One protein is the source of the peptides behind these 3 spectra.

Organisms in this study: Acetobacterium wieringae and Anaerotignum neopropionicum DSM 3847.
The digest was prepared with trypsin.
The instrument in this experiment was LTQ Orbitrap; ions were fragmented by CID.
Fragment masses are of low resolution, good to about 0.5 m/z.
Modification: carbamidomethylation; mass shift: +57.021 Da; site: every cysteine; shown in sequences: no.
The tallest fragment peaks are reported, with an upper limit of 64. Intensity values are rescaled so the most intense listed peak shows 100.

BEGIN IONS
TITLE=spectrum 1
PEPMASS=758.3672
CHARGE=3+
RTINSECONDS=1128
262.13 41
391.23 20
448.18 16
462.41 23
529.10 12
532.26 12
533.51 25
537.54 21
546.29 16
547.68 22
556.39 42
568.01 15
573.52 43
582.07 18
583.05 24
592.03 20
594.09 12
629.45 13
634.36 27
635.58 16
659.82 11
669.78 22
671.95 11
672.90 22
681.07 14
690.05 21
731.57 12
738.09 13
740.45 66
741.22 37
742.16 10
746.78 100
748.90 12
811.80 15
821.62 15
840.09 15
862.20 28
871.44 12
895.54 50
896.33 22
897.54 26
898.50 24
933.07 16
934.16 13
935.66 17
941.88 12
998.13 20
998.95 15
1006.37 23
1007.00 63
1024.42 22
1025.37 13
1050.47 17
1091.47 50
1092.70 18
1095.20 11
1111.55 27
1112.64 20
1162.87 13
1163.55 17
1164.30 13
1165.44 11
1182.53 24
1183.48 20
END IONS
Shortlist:
- LEHTINNLGVASENM[Oxidation]TAAESR, probability 0.99
Interpreted peaks: 262.13 y2, 391.23 y3, 462.41 y4, 533.51 y5, 634.36 y6, 895.54 y8, 1024.42 y9, 1111.55 y10, 556.39 y10++, 1182.53 y11, 592.03 y11++, 669.78 y13++, 935.66 b8, 1091.47 b10, 546.29 b10++, 582.07 b11++, 690.05 b13++, 746.78 b14++, 941.88 b18++, 681.07 b13-H2O++, 738.09 b14-H2O++, 1006.37 b19++ or y9-H2O, 1025.37 y9 iso1, 1112.64 y10 iso1, 1183.48 y11 iso1

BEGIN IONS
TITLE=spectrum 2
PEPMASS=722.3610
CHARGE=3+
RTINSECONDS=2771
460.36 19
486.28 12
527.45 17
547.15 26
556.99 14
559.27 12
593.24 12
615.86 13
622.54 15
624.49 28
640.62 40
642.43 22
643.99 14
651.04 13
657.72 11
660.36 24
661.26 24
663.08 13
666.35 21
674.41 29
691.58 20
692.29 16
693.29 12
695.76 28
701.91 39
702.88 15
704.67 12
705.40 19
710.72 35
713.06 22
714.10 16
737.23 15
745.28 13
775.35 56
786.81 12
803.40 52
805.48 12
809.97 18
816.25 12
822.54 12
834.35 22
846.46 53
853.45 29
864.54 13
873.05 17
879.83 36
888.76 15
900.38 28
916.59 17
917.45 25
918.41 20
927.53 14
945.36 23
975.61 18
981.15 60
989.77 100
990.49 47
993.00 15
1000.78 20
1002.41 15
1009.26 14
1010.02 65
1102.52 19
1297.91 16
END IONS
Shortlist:
- SVSFTAVAADLDAAANNSALEK, probability 0.99
Interpreted peaks: 460.36 y4, 547.15 y5, 661.26 y6, 775.35 y7, 846.46 y8, 917.45 y9, 666.35 y13++, 701.91 y14++, 737.23 y15++, 786.81 y16++, 822.54 y17++, 873.05 y18++, 989.77 y20++, 593.24 b6, 692.29 b7, 834.35 b9, 660.36 b14++, 695.76 b15++, 809.97 b17++, 853.45 b18++, 945.36 b20++, 1010.02 b21++, 900.38 y9-NH3, 745.28 b8-H2O, 615.86 b13-H2O++, 879.83 b19-H2O++

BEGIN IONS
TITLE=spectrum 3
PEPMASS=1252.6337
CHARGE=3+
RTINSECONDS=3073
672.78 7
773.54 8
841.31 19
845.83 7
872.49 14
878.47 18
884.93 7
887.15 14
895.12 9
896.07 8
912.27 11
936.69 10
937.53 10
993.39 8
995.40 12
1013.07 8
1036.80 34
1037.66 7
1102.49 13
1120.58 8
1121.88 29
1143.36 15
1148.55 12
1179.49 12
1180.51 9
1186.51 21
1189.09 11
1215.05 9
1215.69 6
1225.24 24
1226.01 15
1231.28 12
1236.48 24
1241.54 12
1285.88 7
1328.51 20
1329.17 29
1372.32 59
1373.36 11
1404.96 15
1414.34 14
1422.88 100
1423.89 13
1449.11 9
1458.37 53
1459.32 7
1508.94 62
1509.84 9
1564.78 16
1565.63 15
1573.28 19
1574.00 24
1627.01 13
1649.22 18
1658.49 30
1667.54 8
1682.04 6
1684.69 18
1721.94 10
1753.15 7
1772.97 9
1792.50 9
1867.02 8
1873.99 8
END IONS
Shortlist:
- AQIQGLETATSNANDGISLVQTAEGALTEVHSM[Oxidation]LNR, probability 0.90
Interpreted peaks: 773.54 y6, 872.49 y7, 1102.49 y9, 1215.69 y10, 672.78 y12++, 1772.97 y16, 936.69 y17++, 993.39 y18++, 1036.80 y19++, 1121.88 y21++, 1179.49 y22++, 1236.48 y23++, 1328.51 y25++, 1372.32 y26++, 1422.88 y27++, 1458.37 y28++, 1508.94 y29++, 1573.28 y30++, 1658.49 y32++, 841.31 b8, 1285.88 b13, 1684.69 b17, 1186.51 y34+++ or a12

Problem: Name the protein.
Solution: Flagellin (hag, A0A136WFM5, Anaerotignum neopropionicum).

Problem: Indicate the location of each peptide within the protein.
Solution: AQIQGLETATSNANDGISLVQTAEGALTEVHSMLNR (54-89), SVSFTAVAADLDAAANNSALEK (208-229), LEHTINNLGVASENMTAAESR (461-481).

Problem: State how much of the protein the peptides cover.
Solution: 79 of 523 amino acid residues (15%).